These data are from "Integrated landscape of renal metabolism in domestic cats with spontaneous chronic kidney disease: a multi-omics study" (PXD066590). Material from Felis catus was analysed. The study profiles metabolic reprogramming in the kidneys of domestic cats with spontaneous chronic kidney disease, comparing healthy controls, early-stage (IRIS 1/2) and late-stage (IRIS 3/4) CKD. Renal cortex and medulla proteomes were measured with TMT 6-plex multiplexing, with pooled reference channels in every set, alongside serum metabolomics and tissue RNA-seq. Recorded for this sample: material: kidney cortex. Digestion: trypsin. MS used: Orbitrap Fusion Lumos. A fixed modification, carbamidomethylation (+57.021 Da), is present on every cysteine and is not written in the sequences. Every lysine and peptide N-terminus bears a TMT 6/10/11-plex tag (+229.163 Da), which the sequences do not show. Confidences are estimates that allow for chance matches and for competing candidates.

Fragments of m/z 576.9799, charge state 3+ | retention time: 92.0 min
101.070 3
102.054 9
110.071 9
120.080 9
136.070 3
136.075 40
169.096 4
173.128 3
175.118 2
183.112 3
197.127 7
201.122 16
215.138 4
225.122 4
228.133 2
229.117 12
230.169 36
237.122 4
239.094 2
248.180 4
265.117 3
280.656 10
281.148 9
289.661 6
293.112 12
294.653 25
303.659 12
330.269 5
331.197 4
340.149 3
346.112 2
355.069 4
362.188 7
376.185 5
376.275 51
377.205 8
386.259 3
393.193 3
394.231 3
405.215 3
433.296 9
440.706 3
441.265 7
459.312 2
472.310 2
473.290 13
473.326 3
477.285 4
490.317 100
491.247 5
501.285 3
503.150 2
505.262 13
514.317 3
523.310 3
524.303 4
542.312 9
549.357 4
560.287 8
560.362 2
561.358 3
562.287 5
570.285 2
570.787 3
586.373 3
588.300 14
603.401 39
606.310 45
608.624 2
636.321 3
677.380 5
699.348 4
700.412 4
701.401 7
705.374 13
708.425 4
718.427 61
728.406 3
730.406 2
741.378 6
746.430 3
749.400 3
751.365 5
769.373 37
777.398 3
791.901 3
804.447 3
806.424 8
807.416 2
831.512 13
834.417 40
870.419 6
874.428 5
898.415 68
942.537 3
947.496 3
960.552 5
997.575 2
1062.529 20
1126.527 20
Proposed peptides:
1. M[+15.9949]QTYEIDLNK, very strong
PTMs: oxidation on M1
Chemical formula: C70[13C]8H127N15[15N]2O24S
Bond coverage: 9 of 9
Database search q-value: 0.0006
Protein: Succinate dehydrogenase [ubiquinone] iron-sulfur subunit, mitochondrial (SDHB, A0ABI7ZAK4)
Protein's organism: Felis catus
Residues the ladder does not order: none
Annotation:
101.070: immonium Q
102.054: immonium E
136.075: immonium Y
201.122: int(ID-CO)
228.133: int(LN)
229.117: int(ID)
230.169: tag ion
237.122: int(TY-CO)
265.117: int(TY)
293.112: int(YE)
376.275: y1
377.205: b1
441.265: b2-CH4SO
472.310: y2-H2O
473.290: y2-NH3
490.317: y2
505.262: b2
542.312: b3-CH4SO
586.373: y3-NH3
588.300: b3-H2O
603.401: y3
606.310: b3
700.412: y4-H2O
701.401: y4-NH3
705.374: b4-CH4SO
718.427: y4
741.378: a4
751.365: b4-H2O
769.373: b4
831.512: y5
834.417: b5-CH4SO
870.419: a5
898.415: b5
942.537: y6-H2O
947.496: b6-CH4SO
960.552: y6
1062.529: b7-CH4SO
1126.527: b7